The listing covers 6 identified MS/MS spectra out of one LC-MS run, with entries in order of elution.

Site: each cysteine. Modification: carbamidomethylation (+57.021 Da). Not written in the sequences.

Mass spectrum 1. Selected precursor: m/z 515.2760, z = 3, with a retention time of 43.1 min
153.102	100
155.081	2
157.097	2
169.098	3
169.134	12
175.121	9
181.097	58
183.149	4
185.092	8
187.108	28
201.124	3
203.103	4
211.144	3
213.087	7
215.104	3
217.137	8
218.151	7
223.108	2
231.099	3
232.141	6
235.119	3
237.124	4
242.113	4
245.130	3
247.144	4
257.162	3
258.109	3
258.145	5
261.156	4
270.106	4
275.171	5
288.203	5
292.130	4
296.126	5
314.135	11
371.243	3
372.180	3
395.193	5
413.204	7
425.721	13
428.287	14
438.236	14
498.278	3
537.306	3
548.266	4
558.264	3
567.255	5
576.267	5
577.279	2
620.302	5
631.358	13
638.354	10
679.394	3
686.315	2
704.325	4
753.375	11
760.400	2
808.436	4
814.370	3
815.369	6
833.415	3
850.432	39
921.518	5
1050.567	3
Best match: KYTTELENHPLAK, 0.90
Precursor error: +1.3 ppm; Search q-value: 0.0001; Observed mass: 1542.806 Da; Order taken from the database: K1-T4, N8-H9, P10-L11, A12-K13
Fragment ions: {"y2": 218.15, "y4": 428.29, "y6": 679.39, "y7": 808.44, "y8": 921.52, "y9": 1050.57, "y2-NH3": 201.12}

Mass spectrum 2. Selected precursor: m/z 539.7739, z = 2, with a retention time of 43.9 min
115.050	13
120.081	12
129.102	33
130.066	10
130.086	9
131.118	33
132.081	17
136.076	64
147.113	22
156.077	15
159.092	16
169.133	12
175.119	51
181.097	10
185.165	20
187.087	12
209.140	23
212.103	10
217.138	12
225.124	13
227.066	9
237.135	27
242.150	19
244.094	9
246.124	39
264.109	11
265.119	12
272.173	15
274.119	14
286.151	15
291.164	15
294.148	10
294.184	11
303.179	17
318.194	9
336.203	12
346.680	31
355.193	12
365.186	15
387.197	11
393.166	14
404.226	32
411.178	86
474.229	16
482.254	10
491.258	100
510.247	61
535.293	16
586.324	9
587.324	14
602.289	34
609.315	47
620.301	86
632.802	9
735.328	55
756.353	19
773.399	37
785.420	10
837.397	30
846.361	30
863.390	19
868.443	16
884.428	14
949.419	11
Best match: IQGNMGLAM(ox)K, 0.90
Precursor error: +2.0 ppm; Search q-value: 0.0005; Protein: Sterol carrier protein 2 (SCPx, Q2QAJ8); Species: Bombyx mori; Observed mass: 1077.533 Da; Order taken from the database: I1-Q2, G3-M5, G6-L7
Fragment ions: {"y1": 147.11, "y2": 294.15, "y3": 365.19, "y5": 535.29, "y8": 837.40, "b2": 242.15, "y1-H2O": 129.10, "y1-NH3": 130.09, "y8-CH4SO": 773.40, "b2-NH3": 225.12}
Probable second peptide in the scan: SWHVVM(ox)QDESTQR (3+), giving y1 175.12, b2 274.12, y2 303.18, y3 404.23, b3 411.18, y4 491.26, b4 510.25, b5 609.32, y5 620.30, y6 735.33, b6 756.35, y7 863.39

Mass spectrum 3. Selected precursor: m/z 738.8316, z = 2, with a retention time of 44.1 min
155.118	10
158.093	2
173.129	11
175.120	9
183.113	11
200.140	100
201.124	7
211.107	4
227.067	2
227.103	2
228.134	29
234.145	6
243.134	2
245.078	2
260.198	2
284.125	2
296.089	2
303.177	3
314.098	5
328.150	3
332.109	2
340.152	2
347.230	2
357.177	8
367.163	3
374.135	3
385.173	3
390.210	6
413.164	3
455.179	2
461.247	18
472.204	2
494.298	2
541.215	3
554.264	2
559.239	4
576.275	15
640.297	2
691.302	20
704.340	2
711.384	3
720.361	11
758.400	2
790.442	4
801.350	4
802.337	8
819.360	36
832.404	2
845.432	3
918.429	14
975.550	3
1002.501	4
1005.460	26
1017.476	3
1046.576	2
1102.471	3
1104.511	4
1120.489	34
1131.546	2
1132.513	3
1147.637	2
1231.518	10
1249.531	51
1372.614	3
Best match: NIEDSVQDDASQR, 0.99
Precursor error: -0.1 ppm; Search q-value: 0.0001; Observed mass: 1475.649 Da; Order taken from the database: N1-I2
Fragment ions: {"y1": 175.12, "y2": 303.18, "y3": 390.21, "y4": 461.25, "y5": 576.28, "y6": 691.30, "y7": 819.36, "y8": 918.43, "y9": 1005.46, "y10": 1120.49, "y11": 1249.53, "b2": 228.13, "b3": 357.18, "b4": 472.20, "b5": 559.24, "y1-NH3": 158.09, "y7-H2O": 801.35, "y7-NH3": 802.34, "y10-H2O": 1102.47, "y11-H2O": 1231.52, "b2-NH3": 211.11, "b3-NH3": 340.15, "b4-NH3": 455.18, "b6-H2O": 640.30, "a2": 200.14, "int. ED-H2O": 227.07, "int. IE": 243.13, "int. ED": 245.08, "int. EDS-H2O": 314.10, "int. EDS": 332.11}

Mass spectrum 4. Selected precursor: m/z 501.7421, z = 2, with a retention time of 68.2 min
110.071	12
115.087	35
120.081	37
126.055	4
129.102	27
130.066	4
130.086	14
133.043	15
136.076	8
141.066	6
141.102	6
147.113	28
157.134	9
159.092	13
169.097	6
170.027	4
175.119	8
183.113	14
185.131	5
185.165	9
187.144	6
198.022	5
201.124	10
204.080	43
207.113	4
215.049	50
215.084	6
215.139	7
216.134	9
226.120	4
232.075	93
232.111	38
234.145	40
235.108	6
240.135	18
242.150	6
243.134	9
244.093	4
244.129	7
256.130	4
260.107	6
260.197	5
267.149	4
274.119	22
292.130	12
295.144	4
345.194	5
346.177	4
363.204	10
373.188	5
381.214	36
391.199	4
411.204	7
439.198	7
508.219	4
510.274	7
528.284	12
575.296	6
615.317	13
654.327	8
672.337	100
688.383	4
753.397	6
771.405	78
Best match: ACVGSFFSK, 0.99
Precursor error: +5.6 ppm; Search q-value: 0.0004; Protein: Hsp90 co-chaperone Cdc37 (CDC37, Q5CCL4); Species: Bombyx mori; Observed mass: 1001.470 Da; Order taken from the database: A1-C2
Fragment ions: {"y1": 147.11, "y2": 234.15, "y3": 381.21, "y4": 528.28, "y5": 615.32, "y6": 672.34, "y7": 771.41, "b2": 232.08, "y1-H2O": 129.10, "y1-NH3": 130.09, "y2-H2O": 216.13, "y3-H2O": 363.20, "y4-H2O": 510.27, "y4-NH3++": 256.13, "y6-H2O": 654.33, "y7-H2O": 753.40, "a2": 204.08, "int. SF-CO": 207.11, "int. VGS-H2O": 226.12, "int. CV-CO": 232.11, "int. SF": 235.11, "int. VGS": 244.13, "int. CV": 260.11, "int. FF-CO": 267.15, "int. GSF-H2O": 274.12, "int. GSF": 292.13, "int. FF": 295.14, "int. VGSF": 391.20, "int. GSFF": 439.20, "F immonium": 120.08, "C(cam) immonium": 133.04}

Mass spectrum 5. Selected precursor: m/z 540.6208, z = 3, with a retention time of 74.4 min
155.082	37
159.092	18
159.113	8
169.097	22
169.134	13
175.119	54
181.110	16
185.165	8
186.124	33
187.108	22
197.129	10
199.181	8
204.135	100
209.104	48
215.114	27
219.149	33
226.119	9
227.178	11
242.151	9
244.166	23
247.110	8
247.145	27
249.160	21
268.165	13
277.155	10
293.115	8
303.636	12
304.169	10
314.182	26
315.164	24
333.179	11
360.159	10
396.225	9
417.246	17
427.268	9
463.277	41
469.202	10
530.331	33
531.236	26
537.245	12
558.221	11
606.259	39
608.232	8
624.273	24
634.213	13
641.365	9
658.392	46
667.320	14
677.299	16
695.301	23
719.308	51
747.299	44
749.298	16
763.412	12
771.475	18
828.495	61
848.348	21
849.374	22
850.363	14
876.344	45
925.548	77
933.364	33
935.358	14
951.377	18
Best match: HAPSSGSAPGLQLLER, 0.99
Precursor error: -1.3 ppm; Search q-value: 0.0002; Protein: Nuclear pore complex protein Nup98-Nup96 (A0A8R2LZA8); Species: Bombyx mori; Observed mass: 1618.841 Da; Order taken from the database: H1-A2, P3-G6, L14-E15
Fragment ions: {"y1": 175.12, "y3": 417.25, "y4": 530.33, "y5": 658.39, "y6": 771.48, "y7": 828.50, "y8": 925.55, "y8++": 463.28, "b2": 209.10, "b6": 537.25, "b7": 624.27, "y5-NH3": 641.37, "b7-H2O": 606.26, "b7-H2O++": 303.64, "b8-H2O": 677.30, "a2": 181.11, "int. APG": 226.12, "int. PGL": 268.17, "int. PGLQ": 396.23}

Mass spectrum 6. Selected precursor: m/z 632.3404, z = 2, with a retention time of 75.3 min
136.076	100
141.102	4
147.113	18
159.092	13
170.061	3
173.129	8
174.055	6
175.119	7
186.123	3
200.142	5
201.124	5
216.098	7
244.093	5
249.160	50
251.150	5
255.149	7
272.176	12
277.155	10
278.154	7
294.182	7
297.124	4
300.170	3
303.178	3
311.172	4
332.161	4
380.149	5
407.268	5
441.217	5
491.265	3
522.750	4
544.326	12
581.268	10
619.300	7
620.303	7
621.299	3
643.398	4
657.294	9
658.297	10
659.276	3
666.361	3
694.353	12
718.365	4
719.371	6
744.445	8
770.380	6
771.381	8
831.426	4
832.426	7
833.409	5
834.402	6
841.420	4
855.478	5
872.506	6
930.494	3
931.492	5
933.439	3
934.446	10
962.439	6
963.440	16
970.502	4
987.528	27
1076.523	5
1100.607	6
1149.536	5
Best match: YLDQTVHLFK, 0.99
Precursor error: +0.3 ppm; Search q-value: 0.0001; Protein: Heat shock protein 70-14 (Hsp70-14, H9JAM9); Species: Bombyx mori; Observed mass: 1262.666 Da; Order taken from the database: none
Fragment ions: {"y1": 147.11, "y2": 294.18, "y3": 407.27, "y4": 544.33, "y5": 643.40, "y6": 744.45, "y7": 872.51, "y8": 987.53, "y9": 1100.61, "b2": 277.16, "b5": 621.30, "b8": 970.50, "y7-NH3": 855.48, "a2": 249.16, "int. TV-CO": 173.13, "int. TV": 201.12, "int. DQ-CO": 216.10, "int. DQ": 244.09, "int. HL": 251.15, "Y immonium": 136.08}
Probable second peptide in the scan: WLEDVGVCGAR (2+), giving y1 175.12, b2 300.17, y3 303.18, y6 619.30, y7 718.37, y9 962.44

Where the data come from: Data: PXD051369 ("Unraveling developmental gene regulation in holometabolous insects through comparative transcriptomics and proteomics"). The sample was taken from Bombyx mori. Protease used: trypsin. MS instrument: Orbitrap Exploris 480 | fragmentation: HCD.